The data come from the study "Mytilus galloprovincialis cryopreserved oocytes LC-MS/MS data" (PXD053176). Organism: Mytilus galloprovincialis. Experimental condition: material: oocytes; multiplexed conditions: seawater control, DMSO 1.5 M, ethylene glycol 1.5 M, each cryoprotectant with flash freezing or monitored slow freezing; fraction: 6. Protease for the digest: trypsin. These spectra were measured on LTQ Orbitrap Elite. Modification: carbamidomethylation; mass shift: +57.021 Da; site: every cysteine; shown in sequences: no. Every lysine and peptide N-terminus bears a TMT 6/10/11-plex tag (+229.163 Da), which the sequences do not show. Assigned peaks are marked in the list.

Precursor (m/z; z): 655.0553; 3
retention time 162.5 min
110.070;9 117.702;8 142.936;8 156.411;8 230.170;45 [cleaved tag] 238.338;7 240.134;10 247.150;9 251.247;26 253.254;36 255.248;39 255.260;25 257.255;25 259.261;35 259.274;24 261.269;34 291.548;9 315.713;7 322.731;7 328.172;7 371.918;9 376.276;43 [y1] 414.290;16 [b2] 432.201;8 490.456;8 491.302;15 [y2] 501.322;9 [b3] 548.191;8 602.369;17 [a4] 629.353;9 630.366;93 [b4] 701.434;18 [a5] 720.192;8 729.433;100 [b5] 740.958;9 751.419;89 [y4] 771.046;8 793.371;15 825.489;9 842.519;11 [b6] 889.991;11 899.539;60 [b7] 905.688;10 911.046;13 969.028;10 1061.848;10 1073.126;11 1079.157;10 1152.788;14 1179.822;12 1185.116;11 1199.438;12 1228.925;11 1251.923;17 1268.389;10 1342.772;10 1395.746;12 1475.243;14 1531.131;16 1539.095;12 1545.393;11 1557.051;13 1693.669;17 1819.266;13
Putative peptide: ALSEVIGVTLPYDK
P(correct): 99%
Other candidates: none
Formula: C85[13C]8H153N17[15N]2O26; Mass error: -0.1 ppm; Bond coverage: 9 of 13; From protein: NADH-ubiquinone oxidoreductase 75 kDa subunit, mitochondrial (MGAL_10B061494, A0A8B6H6W6); Location: 719-732